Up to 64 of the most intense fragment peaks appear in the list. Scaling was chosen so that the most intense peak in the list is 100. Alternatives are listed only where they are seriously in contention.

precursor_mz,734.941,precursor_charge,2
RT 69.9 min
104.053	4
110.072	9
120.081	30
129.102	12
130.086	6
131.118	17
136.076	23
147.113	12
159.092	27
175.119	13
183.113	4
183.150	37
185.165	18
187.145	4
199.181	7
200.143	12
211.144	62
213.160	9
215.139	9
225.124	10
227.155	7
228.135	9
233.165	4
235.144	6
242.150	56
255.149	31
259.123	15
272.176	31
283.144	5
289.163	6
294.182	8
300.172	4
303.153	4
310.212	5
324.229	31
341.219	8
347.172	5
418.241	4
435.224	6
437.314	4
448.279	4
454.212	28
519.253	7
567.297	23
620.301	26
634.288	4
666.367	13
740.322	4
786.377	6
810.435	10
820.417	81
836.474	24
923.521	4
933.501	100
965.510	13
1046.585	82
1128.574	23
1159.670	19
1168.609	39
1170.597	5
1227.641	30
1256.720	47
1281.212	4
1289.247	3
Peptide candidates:
1. VIPLIISLTTENR (very high, 99%)
Modifications: none
Formula: C66H117N17O20
Calculated monoisotopic mass: 1467.8661 Da
Share of listed intensity explained: 38%
Bond coverage: 9 of 12
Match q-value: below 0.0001
Measured neutral mass: 1467.867 Da
Interpreted peaks: 175.119 [y1] | 185.165 [a2] | 213.160 [b2] | 289.163 [y2] | 310.212 [b3] | 324.229 [internal-IPL] | 437.314 [internal-IPLI] | 519.253 [y4] | 620.301 [y5] | 820.417 [y7] | 933.501 [y8] | 1046.585 [y9] | 1159.670 [y10] | 1256.720 [y11]
Likely also present: IQVYEGLVLC(cam)FK/2 at m/z 734.89, with 147.113 [y1] | 242.150 [b2] | 294.182 [y2] | 341.219 [b3] | 454.212 [y3] | 567.297 [y4] | 666.367 [y5] | 836.474 [y7] | 965.510 [y8] | 1128.574 [y9] | 1227.641 [y10]

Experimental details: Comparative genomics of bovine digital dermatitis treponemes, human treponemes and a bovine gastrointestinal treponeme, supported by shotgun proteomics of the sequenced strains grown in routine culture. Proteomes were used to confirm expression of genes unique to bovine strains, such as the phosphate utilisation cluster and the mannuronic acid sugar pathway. The protease used was trypsin. Acquired on Q Exactive.